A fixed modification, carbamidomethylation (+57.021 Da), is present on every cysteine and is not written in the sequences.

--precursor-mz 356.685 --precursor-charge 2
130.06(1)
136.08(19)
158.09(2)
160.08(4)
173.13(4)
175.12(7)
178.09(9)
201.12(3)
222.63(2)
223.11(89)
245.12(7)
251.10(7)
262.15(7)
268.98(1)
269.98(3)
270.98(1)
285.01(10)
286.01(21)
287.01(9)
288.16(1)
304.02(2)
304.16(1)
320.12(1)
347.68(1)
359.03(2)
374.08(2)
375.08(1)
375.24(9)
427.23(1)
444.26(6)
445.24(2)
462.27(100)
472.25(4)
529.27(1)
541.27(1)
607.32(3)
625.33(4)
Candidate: SYSLSR, very high, 99%
Modified residues: none
Neutral mass: 711.355 Da
Stretches of unproven order: none
Peak annotations:
Y immonium	136.08
y1-NH3	158.09
internal SL-CO	173.13
y1	175.12
internal SL	201.12
y4-H2O++	222.63
a2	223.11
y2-NH3	245.12
b2	251.10
y2	262.15
internal SLS	288.16
y5-H2O++	304.16
b3-H2O	320.12
prec-H2O++	347.68
y3	375.24
y4-H2O	444.26
y4-NH3	445.24
y4	462.27
y5-H2O	607.32
y5	625.33

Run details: Sampled organism(s): Homo sapiens. MS2 fragmentation method: HCD.